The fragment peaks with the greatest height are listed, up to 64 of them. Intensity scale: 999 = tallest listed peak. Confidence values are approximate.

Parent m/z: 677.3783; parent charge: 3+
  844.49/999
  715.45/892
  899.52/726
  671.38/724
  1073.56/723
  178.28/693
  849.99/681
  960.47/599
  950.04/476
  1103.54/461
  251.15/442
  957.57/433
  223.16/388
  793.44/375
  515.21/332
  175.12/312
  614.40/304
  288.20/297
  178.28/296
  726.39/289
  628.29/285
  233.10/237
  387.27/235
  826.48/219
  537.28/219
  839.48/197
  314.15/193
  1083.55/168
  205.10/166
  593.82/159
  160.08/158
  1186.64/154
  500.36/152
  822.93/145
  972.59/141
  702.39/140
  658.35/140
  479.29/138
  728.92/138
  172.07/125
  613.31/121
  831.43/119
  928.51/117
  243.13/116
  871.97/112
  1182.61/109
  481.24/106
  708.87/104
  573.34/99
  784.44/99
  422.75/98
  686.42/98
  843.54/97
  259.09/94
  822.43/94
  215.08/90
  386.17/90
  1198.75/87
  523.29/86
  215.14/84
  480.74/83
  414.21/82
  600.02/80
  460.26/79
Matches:
1. KMTVLEEELLETNLVIR, 99%
Mods: none | Molecular formula: C89H156N22O29S | Mass error: +0.1 ppm | Share of listed intensity explained: 53% | Bonds covered: 13 of 16 | Species: Bacillus subtilis | Residues whose order the peaks leave open: K1-V4
Interpreted peaks: y7 at 844.49 | y6 at 715.45 | parent-H2O^3 at 671.38 | b9 at 1073.56 | b8 at 960.47 | y8 at 957.57 | y1 at 175.12 | y5 at 614.40 | y2 at 288.20 | internal MT at 233.10 | y3 at 387.27 | y7-H2O at 826.48 | b9^2 at 537.28 | internal MT-CO at 205.10 | b10^2 at 593.82 | b10 at 1186.64 | y4 at 500.36 | b14^2 isotope at 822.93 | b6 at 702.39 | b11^2 at 658.35 | y8^2 at 479.29 | b7 at 831.43 | b16^2 at 928.51 | internal LE at 243.13 | b15^2 at 871.97 | b12^2 at 708.87 | b5 at 573.34 | y7^2 at 422.75 | internal EE at 259.09 | b14^2 at 822.43 | internal MT-H2O at 215.08 | internal LE-CO at 215.14 | b8^2 at 480.74 | b4 at 460.26

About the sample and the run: The origin of the sample is Bacillus subtilis subsp. subtilis str. 168. Protein cleavage by trypsin. Measurements were performed with Orbitrap Fusion Lumos as the instrument.